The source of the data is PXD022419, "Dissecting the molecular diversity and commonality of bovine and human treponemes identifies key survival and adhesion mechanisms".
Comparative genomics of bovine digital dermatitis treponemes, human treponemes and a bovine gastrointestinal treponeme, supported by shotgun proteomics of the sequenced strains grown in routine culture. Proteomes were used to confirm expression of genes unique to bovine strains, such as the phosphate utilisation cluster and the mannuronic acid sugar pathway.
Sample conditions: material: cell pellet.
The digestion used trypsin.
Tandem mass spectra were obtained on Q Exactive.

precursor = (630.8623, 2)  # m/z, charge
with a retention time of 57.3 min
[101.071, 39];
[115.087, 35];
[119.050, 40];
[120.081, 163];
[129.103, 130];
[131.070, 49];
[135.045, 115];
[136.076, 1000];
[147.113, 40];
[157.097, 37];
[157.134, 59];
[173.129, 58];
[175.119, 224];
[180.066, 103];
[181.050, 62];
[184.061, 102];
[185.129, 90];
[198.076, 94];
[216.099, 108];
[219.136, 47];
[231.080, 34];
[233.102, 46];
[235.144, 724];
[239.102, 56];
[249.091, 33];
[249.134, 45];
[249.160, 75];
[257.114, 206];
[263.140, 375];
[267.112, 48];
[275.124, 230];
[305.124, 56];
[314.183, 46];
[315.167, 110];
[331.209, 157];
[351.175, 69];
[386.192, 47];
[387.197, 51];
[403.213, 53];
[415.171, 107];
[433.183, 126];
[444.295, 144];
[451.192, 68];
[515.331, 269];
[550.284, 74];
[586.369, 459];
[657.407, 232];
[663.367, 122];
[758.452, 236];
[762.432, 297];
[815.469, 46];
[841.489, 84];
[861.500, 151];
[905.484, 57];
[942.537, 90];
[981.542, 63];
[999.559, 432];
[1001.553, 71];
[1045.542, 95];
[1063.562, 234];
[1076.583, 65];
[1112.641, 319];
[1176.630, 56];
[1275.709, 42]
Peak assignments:
y_1 175.12
y_3 403.21
y_4 550.28
y_5 663.37
y_6 762.43
y_7 861.50
y_9 1076.58
b_2 185.13
y_3-NH3 386.19
b_8-NH3 841.49
a_2 157.13
immonium Q 101.07
immonium F 120.08
Best match: LASQVVIFPMR [99%]
PTMs: none | Formula: C58H97N15O14S | Calculated monoisotopic mass: 1259.7060 Da | Explained intensity: 16% | Measured neutral mass: 1259.710 Da | Order not fixed by the main ion series: L1-A2, S3-Q4, P9-M10